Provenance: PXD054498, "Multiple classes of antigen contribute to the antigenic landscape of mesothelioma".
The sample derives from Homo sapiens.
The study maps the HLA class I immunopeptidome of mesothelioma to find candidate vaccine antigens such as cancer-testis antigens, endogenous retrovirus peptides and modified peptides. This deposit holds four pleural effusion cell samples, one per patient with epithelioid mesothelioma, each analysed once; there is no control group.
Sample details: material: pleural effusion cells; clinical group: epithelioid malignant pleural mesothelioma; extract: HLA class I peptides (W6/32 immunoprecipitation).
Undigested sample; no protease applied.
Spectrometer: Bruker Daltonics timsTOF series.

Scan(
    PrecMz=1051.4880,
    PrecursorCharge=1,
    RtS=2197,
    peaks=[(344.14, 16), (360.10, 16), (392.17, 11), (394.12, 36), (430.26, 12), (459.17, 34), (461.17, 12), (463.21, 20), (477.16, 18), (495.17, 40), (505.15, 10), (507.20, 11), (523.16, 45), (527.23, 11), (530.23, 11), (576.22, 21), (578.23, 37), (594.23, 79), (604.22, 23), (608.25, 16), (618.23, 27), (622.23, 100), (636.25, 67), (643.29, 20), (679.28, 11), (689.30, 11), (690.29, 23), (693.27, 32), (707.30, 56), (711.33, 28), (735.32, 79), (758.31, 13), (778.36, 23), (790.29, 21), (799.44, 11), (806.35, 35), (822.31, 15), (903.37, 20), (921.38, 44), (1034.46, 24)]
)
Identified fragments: 430.26 is y4, 344.14 is b3 +VED, 459.17 is b4 +D, 622.23 is b5 +Y, 735.32 is b6 +I, 806.35 is b7 +A, 604.22 is b5-H2O, 903.37 is b8-NH3, 594.23 is a5, 778.36 is a7, 1034.46 is precursor-NH3, 360.10 is EDD internal, 392.17 is DYI internal, 394.12 is DDY internal, 463.21 is DYIA internal, 523.16 is EDDY internal
Best match: VEDDYIANL
Estimated confidence: 0.99
Molecular formula: C46H70N10O18; Calculated mass: 1050.4870 Da; Explained intensity: 50%; Backbone bonds with an ion: 5 of 8; Protein: DnaJ homolog subfamily B member 12 (DNAJB12, Q9NXW2); Residues: 317-325; Species: Homo sapiens; Measured neutral mass: 1050.481 Da; Order taken from the database: V1-D3, N8-L9